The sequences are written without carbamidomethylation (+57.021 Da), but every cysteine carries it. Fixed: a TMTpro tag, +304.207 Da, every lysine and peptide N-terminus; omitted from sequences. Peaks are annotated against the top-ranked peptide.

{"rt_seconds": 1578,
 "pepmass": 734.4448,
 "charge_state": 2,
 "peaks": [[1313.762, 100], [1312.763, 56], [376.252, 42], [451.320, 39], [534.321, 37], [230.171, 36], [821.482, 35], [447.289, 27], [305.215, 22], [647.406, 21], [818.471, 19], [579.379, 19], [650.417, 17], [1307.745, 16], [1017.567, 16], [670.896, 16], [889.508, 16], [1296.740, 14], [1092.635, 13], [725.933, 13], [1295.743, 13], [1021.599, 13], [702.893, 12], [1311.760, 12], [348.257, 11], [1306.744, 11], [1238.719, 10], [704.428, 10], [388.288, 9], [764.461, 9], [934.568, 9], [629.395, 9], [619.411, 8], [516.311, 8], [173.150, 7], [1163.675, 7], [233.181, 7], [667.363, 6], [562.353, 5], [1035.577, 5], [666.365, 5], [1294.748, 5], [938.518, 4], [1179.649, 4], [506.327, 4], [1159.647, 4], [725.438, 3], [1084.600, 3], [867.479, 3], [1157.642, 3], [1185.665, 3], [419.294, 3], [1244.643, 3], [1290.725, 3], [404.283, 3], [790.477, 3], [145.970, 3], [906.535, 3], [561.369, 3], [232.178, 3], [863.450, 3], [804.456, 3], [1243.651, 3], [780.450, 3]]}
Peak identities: {"cleaved tag": 305.215, "a1+": 348.257, "b1+": 376.252, "a2+": 419.294, "b2+": 447.289, "y1+": 451.320, "a3+": 506.327, "b3-H2O+": 516.311, "b3+": 534.321, "y2-H2O+": 561.369, "y2-NH3+": 562.353, "y2+": 579.379, "a4+": 619.411, "b4-H2O+": 629.395, "b4+": 647.406, "y3+": 650.417, "b5+": 704.428, "precursor-H2O++": 725.438, "precursor-NH3++": 725.933, "y4+": 764.461, "a6+": 790.477, "y5-NH3+": 804.456, "b6+": 818.471, "y5+": 821.482, "b7+": 889.508, "y6+": 934.568, "b8+": 1017.567, "y7+": 1021.599, "y8+": 1092.635}
Best hit: AASIGNAQK, 0.99
Modifications: only the fixed ones
Chemical formula: C51[13C]14H112N14[15N]4O19
Calculated monoisotopic mass: 1466.8702 Da
Backbone bonds with an ion: 8 of 8
Source protein: PDZ and LIM domain protein 1 (PDLIM1, O00151)
Protein positions: 248-256
Observed mass: 1466.875 Da
Cleavage: one end was not made by the enzyme
Order not fixed by the main ion series: none

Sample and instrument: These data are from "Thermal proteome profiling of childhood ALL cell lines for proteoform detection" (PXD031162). The sample derives from Homo sapiens. Conditions of this sample: material: cells; health: childhood B cell precursor acute lymphoblastic leukemia; extract: soluble protein after heat treatment; fraction: 57. The digestion used trypsin. Fragmentation by HCD; spectra measured on Q Exactive HF.